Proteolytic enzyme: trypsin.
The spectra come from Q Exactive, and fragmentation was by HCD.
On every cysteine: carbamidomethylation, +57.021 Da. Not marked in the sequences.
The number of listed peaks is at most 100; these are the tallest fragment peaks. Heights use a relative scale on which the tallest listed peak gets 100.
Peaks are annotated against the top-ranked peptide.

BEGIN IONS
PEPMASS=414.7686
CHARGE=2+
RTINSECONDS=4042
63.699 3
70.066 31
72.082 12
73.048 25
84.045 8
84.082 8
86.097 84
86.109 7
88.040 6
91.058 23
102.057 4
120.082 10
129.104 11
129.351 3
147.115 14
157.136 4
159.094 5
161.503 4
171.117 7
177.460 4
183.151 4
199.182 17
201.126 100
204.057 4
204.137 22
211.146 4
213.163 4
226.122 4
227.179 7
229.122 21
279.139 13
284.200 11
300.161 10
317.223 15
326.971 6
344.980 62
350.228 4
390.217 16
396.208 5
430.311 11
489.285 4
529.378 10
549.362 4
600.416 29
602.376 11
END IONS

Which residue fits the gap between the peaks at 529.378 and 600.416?
The match is alanine (A): gap 71.038, residue mass 71.037.

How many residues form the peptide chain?
Its length is 8 residues.

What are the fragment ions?
* 147.115 = y1 +K
* 204.137 = y2 +G
* 317.223 = y3 +L
* 430.311 = y4 +L
* 529.378 = y5 +V
* 600.416 = y6 +A
* 229.122 = b2 +DL
* 300.161 = b3 +A
* 129.104 = y1-H2O
* 88.040 = a1
* 201.126 = a2
* 171.117 = int(AV)
* 199.182 = int(LL-CO)
* 213.163 = int(VL)
* 227.179 = int(LL)
* 284.200 = int(LAV)
* 72.082 = Imm-V
* 84.082 = Imm-K-NH3
* 86.097 = Imm-L/I

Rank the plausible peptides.
DLAVLLGK [99%]

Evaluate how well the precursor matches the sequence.
The computed m/z is 414.7631; the error is therefore +13.3 ppm.

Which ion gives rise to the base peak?
m/z 201.126 is due to a2, that is, the first 2 residues (DL), charge 1+, minus CO.

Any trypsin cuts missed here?
None were missed.